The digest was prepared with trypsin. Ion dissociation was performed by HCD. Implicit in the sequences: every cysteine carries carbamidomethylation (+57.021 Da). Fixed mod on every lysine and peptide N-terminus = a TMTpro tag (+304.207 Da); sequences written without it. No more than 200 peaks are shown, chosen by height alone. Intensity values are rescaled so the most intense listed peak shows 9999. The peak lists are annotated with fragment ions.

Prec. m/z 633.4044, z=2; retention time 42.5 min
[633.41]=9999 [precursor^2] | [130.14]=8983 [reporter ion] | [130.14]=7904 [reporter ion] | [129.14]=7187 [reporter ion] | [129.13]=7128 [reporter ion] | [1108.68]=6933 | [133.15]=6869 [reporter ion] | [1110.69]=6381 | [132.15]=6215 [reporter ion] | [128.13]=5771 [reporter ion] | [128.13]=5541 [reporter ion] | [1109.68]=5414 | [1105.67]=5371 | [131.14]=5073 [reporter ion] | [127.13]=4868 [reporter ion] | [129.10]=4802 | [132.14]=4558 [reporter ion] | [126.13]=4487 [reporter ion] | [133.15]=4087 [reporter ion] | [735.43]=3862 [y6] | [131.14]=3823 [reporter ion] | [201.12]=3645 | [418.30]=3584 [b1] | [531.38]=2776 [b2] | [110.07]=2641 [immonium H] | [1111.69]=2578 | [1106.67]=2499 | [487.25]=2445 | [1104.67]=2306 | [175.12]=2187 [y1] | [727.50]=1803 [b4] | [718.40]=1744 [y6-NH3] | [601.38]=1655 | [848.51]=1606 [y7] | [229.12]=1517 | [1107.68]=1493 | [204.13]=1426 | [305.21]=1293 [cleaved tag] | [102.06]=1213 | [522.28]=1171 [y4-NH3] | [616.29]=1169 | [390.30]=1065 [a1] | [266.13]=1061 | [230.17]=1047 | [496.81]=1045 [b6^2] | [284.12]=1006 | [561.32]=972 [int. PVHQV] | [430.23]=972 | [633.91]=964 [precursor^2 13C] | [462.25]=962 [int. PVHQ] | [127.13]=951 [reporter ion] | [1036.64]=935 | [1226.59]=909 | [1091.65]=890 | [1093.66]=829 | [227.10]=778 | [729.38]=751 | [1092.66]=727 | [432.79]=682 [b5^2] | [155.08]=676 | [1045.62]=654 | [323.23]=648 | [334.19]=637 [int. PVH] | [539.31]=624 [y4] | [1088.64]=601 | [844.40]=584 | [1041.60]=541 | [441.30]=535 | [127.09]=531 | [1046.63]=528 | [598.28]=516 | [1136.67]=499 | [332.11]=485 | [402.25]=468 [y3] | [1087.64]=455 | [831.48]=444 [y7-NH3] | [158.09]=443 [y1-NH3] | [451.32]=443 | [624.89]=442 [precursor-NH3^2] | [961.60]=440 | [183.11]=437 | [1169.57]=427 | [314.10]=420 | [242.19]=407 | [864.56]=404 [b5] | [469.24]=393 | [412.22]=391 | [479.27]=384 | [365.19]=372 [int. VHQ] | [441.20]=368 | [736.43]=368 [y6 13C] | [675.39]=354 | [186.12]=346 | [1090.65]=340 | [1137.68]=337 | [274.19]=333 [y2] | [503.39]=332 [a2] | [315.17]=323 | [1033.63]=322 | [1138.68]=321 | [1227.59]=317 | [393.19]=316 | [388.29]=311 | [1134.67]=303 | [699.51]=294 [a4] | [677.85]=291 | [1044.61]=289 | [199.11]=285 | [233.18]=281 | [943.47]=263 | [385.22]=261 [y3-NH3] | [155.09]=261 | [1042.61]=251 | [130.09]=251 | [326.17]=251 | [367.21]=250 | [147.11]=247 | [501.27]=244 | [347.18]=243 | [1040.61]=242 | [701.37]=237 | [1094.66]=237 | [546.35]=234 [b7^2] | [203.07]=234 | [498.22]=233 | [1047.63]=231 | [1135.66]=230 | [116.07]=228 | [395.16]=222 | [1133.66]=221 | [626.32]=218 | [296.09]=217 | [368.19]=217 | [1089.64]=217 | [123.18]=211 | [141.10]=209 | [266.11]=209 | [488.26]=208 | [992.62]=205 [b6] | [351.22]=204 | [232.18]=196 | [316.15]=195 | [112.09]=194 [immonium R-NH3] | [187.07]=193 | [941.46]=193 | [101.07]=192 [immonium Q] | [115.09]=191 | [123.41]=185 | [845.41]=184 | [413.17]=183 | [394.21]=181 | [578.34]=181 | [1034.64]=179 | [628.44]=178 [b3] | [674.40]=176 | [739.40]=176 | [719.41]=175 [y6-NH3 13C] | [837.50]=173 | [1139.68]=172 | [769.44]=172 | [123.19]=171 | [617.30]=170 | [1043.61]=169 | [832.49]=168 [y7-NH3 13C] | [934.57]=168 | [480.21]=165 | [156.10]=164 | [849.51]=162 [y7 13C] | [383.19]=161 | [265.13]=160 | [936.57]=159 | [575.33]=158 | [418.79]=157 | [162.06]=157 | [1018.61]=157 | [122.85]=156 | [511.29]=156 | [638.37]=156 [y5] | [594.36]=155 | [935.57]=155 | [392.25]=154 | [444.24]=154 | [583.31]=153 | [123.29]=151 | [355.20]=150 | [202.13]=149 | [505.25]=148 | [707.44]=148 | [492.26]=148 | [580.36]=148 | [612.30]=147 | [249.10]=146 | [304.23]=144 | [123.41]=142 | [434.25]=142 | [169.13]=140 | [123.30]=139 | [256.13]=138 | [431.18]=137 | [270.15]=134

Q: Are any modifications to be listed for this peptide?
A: No, none.

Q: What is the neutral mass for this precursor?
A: The neutral mass is 1264.794 Da, from (m/z − 1.00728) × 2.

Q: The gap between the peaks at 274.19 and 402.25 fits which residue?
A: Measured gap 128.06 versus residue mass 128.06: a match to glutamine (Q).

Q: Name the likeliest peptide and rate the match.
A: {"LIPVHQVR": 0.99}

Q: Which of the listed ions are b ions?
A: b1, b2, b3, b4, b5, b6 and b7.

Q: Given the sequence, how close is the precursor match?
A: Referenced to the computed m/z of 633.4043, the error is +0.2 ppm.

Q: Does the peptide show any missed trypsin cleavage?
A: Missed sites: 0.

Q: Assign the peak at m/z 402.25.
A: The ion y3 accounts for m/z 402.25: the last 3 residues (QVR), charge 1+.